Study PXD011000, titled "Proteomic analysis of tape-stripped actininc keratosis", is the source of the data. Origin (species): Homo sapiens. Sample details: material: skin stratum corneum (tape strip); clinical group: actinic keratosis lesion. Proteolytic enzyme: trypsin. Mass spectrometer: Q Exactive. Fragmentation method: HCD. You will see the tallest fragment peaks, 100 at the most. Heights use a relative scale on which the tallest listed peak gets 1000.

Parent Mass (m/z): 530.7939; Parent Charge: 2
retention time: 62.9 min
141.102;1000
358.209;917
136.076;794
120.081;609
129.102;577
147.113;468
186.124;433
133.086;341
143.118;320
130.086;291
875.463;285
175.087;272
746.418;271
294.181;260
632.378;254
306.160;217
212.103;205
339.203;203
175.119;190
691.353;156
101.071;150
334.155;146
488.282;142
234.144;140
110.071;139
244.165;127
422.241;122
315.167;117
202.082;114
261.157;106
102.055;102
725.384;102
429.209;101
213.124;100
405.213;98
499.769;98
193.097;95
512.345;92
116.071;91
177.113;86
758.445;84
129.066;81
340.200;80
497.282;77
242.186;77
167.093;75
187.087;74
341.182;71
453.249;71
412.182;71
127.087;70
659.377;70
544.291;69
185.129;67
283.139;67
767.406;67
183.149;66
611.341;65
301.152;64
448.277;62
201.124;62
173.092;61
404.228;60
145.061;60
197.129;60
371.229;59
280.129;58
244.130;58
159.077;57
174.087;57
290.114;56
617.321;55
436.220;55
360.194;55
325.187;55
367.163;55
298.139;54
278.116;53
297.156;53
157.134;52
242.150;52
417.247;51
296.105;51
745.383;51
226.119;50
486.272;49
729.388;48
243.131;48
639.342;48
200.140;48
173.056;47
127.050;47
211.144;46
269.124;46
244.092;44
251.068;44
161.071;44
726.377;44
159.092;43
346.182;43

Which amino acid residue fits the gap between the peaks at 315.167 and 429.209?
The interval measures 114.042 and matches asparagine (N), residue mass 114.043.

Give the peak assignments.
m/z 101.07: imm. Q
m/z 102.06: imm. E
m/z 120.08: imm. F
m/z 129.10: y1-H2O
m/z 130.09: y1-NH3
m/z 147.11: y1
m/z 186.12: b1
m/z 294.18: y2
m/z 297.16: b2-H2O
m/z 298.14: b2-NH3
m/z 315.17: b2
m/z 325.19: NPL internal
m/z 339.20: PLQ internal
m/z 404.23: y3-H2O
m/z 405.21: y3-NH3
m/z 412.18: b3-NH3
m/z 422.24: y3
m/z 429.21: b3
m/z 453.25: NPLQ internal
m/z 486.27: PLQF internal
m/z 632.38: y5
m/z 639.34: b5
m/z 729.39: y6-NH3
m/z 746.42: y6
m/z 767.41: b6
m/z 875.46: y7

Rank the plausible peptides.
[Carbamidomethyl]-KENPLQFK
Confidence: 85%

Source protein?
Ezrin (EZR, P15311), residues 72 to 79; it is shared, with other genes numbering 1.